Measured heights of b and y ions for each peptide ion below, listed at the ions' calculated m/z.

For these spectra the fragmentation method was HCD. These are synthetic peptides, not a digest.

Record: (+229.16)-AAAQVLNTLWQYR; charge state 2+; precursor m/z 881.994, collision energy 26
- 175.119 | 62 y1+
- 301.207 | 100 b1+
- 338.182 | 23 y2+
- 372.244 | 87 b2+
- 443.282 | 96 b3+
- 466.241 | 31 y3+
- 571.340 | 89 b4+
- 652.320 | 41 y4+
- 670.409 | 99 b5+
- 765.404 | 23 y5+
- 783.493 | 68 b6+
- 866.452 | 22 y6+
- 897.536 | 30 b7+
- 980.495 | 56 y7+
- 998.583 | 32 b8+
- 1093.579 | 83 y8+
- 1111.667 | 58 b9+
- 1192.647 | 51 y9+
- 1297.747 | 25 b10+
- 1320.706 | 44 y10+
- 1391.743 | 50 y11+
- 1425.805 | 18 b11+
- 1462.780 | 57 y12+
- 1588.869 | 17 b12+

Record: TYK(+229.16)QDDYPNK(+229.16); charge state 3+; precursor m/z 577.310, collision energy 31
- 265.118 | 4 b2+
- 294.189 | 50 y3++
- 375.721 | 7 y4++
- 376.276 | 18 y1+
- 433.234 | 7 y5++
- 490.319 | 23 y2+
- 490.748 | 12 y6++
- 572.280 | 6 b7++
- 587.371 | 100 y3+
- 622.376 | 13 b3+
- 733.406 | 10 y8++
- 750.435 | 17 y4+
- 865.462 | 12 y5+
- 980.489 | 26 y6+
- 1143.552 | 16 b7+

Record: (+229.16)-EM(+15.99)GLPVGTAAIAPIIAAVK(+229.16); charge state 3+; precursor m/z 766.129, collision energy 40
- 376.276 | 66 y1+
- 475.344 | 30 y2+
- 546.381 | 33 y3+
- 563.270 | 9 b3+
- 598.402 | 6 y10++
- 617.418 | 33 y4+
- 676.354 | 100 b4+
- 730.502 | 22 y5+
- 843.586 | 7 y6+
- 872.475 | 19 b6+
- 929.496 | 9 b7+
- 940.639 | 47 y7+
- 1011.676 | 7 y8+
- 1030.544 | 4 b8+
- 1101.581 | 7 b9+
- 1172.618 | 16 b10+
- 1285.702 | 6 b11+
- 1356.740 | 4 b12+

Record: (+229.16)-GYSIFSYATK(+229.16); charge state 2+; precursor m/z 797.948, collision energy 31
- 376.276 | 2 y1+
- 450.255 | 2 b2+
- 477.323 | 2 y2+
- 537.287 | 2 b3+
- 548.361 | 2 y3+
- 650.371 | 2 b4+
- 711.424 | 1 y4+
- 798.456 | 100 y5+
- 884.472 | 1 b6+
- 945.524 | 3 y6+
- 1118.572 | 1 b8+
- 1145.640 | 1 y8+